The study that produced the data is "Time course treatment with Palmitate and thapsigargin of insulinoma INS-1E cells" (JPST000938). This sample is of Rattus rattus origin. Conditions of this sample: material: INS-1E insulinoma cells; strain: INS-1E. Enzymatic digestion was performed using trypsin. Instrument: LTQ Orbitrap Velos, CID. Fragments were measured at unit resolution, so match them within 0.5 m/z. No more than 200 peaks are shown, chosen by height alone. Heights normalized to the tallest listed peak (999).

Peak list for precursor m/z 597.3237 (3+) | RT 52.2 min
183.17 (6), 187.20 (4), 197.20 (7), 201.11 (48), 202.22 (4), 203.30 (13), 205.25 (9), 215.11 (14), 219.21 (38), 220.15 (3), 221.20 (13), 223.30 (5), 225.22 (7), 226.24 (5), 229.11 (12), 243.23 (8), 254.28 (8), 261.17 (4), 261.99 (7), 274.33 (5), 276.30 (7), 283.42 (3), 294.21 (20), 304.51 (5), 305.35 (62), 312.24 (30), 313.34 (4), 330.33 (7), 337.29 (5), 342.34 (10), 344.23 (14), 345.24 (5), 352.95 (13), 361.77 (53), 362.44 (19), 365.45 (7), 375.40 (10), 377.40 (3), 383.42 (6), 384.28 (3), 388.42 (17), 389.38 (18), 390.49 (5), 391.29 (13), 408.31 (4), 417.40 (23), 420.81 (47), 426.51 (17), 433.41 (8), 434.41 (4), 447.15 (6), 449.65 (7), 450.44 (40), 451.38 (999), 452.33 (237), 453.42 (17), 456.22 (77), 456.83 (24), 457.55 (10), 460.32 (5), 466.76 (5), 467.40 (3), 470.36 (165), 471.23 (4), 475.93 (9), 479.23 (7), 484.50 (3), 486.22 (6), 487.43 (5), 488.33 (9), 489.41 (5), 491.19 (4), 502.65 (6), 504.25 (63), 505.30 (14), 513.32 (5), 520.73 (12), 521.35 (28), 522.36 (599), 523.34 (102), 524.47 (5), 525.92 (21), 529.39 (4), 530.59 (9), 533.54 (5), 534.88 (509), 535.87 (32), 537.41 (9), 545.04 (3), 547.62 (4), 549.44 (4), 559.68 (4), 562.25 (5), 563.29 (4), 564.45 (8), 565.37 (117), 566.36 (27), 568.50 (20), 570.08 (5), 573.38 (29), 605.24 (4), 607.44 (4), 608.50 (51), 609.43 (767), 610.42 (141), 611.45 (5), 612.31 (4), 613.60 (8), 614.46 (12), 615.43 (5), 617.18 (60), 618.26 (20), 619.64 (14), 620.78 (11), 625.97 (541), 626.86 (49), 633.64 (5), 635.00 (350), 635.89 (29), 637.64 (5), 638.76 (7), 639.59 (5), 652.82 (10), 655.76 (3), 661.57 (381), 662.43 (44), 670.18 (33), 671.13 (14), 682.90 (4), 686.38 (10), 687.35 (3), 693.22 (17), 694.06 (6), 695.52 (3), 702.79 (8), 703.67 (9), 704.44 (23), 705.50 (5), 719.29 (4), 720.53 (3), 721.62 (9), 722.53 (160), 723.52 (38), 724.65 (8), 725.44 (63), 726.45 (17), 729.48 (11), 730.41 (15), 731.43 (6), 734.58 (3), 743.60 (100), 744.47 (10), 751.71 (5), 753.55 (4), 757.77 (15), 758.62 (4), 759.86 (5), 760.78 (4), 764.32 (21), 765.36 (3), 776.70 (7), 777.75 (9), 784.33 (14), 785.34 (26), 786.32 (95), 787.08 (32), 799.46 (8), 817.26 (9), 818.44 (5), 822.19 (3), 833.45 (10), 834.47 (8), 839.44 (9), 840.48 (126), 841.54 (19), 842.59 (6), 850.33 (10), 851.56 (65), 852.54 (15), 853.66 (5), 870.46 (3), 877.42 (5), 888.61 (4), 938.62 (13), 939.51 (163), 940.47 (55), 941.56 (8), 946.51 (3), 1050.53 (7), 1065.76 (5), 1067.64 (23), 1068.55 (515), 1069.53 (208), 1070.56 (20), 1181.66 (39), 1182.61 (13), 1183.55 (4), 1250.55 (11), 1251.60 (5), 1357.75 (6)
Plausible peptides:
* [iTRAQ8plex]-M[Oxidation]IC[Carbamidomethyl]DVEISAK[iTRAQ8plex] 0.99
Precursor error: -4.6 ppm; Stretches of unproven order: M1-I2
Fragment ions:
451.38 → y1
522.36 → y2
609.43 → y3
305.35 → y3 2+
722.53 → y4
361.77 → y4 2+
851.56 → y5
565.37 → b2
725.44 → b3
840.48 → b4
939.51 → b5
470.36 → b5 2+
1068.55 → b6
534.88 → b6 2+
1181.66 → b7
635.00 → b8 2+
704.44 → y4-H2O
417.40 → y5-H2O 2+
525.92 → b6-H2O 2+
625.97 → b8-H2O 2+
661.57 → b9-H2O 2+
523.34 → y2 isotope
566.36 → b2 isotope
610.42 → y3 isotope
705.50 → y4-H2O isotope
723.52 → y4 isotope
726.45 → b3 isotope
841.54 → b4 isotope
852.54 → y5 isotope
940.47 → b5 isotope
1069.53 → b6 isotope
1182.61 → b7 isotope